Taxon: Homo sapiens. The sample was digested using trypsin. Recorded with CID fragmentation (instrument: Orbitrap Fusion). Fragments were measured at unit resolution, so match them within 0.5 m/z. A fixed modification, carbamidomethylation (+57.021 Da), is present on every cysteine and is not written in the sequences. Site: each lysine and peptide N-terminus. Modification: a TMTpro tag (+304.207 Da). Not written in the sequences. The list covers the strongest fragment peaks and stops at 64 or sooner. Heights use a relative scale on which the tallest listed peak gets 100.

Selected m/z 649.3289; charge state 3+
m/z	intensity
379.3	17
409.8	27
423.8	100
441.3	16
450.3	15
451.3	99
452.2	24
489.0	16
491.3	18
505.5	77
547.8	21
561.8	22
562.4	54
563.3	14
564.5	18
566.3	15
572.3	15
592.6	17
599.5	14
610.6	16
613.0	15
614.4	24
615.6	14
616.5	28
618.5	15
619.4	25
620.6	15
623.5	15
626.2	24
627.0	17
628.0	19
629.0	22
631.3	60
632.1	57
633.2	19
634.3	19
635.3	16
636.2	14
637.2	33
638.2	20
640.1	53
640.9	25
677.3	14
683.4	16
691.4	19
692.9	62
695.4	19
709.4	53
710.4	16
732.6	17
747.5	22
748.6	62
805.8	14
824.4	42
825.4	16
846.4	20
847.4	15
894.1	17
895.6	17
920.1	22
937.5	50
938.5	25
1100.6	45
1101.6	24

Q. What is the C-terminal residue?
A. It is arginine (R).

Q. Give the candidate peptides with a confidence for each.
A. {"QEFHYIEEDLYR": "firm"}

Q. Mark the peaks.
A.
mz,ion
423.8,b4^2
451.3,y3
452.2,y3 13C
505.5,b5^2 or y11^3
561.8,b6^2
562.4,b2
563.3,b2 13C
566.3,y4
619.4,y9^2
677.3,y5-H2O
692.9,y10^2
695.4,y5
709.4,b3
710.4,b3 13C
748.6,b9^2
824.4,y6
825.4,y6 13C
846.4,b4
937.5,y7
938.5,y7 13C
1100.6,y8
1101.6,y8 13C